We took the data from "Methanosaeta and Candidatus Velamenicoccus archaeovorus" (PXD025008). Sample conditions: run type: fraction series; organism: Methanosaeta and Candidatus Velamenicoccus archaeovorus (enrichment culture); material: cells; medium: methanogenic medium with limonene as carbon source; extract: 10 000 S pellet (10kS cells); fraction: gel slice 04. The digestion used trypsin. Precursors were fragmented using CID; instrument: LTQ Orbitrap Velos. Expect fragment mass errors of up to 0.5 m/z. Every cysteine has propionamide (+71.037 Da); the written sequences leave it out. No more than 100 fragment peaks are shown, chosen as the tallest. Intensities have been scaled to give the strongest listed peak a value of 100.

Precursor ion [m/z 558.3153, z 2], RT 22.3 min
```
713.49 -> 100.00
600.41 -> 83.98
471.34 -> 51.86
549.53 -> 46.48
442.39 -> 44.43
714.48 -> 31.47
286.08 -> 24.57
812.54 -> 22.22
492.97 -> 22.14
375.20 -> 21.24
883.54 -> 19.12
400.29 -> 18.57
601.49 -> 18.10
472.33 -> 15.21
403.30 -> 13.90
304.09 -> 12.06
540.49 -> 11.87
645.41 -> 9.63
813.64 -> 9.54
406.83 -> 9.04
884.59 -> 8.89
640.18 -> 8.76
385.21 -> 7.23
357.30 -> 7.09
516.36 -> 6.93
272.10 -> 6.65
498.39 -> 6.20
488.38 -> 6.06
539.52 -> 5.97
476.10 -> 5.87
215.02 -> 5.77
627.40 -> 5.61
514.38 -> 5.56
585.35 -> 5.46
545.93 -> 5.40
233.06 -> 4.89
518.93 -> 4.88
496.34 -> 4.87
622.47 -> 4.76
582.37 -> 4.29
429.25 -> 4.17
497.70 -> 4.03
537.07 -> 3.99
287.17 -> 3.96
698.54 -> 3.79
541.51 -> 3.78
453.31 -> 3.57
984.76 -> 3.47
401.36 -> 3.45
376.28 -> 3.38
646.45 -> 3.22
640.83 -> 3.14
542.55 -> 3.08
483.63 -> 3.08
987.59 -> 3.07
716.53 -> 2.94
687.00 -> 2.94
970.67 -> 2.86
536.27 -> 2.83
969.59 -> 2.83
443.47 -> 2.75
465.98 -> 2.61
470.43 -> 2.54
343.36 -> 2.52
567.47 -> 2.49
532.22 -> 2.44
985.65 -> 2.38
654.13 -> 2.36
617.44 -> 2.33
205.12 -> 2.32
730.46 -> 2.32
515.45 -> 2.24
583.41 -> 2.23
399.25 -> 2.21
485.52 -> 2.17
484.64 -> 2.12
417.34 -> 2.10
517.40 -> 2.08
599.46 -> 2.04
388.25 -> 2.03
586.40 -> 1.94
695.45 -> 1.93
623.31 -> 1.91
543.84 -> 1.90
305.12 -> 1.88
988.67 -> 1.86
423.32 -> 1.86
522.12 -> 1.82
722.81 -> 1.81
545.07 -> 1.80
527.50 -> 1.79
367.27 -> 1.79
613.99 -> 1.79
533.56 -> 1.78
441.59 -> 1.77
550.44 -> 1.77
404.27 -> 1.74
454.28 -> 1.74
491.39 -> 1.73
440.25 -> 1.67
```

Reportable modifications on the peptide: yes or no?
No modifications to list.

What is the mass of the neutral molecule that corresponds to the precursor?
It is 1114.616 Da, since (m/z − 1.00728) × 2 gives that value.

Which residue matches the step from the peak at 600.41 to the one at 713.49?
The distance between the peaks is 113.08, which fits the residue mass of leucine or isoleucine (L/I), 113.08.

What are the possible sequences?
#1 MTAVLEAPRK: 99%

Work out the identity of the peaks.
a2 at 205.12, b2 at 233.06, b3-H2O at 286.08, b3 at 304.09, a4 at 375.20, b4-H2O at 385.21, y3 at 400.29, y3 iso1 at 401.36, b4 at 403.30, b4 iso1 at 404.27, y7++ at 406.83, y8++ at 442.39, y4-H2O at 453.31, y4 at 471.34, y4 iso1 at 472.33, a5 at 488.38, y9++ at 492.97, b5-H2O at 498.39, b5 at 516.36, b5 iso1 at 517.40, precursor-H2O++ at 549.53, y5-H2O at 582.37, y5 at 600.41, y5 iso1 at 601.49, b6-H2O at 627.40, b6 at 645.41, b6 iso1 at 646.45, y6 at 713.49, y6 iso1 at 714.48, b7 at 716.53, y7 at 812.54, y7 iso1 at 813.64, y8 at 883.54, y8 iso1 at 884.59, b9 at 969.59

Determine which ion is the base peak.
The m/z 713.49 peak is y6, meaning the last 6 residues (LEAPRK), charge 1+.

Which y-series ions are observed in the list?
y3, y4, y5, y6, y7, y8 and y9.

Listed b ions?
b2, b3, b4, b5, b6, b7 and b9.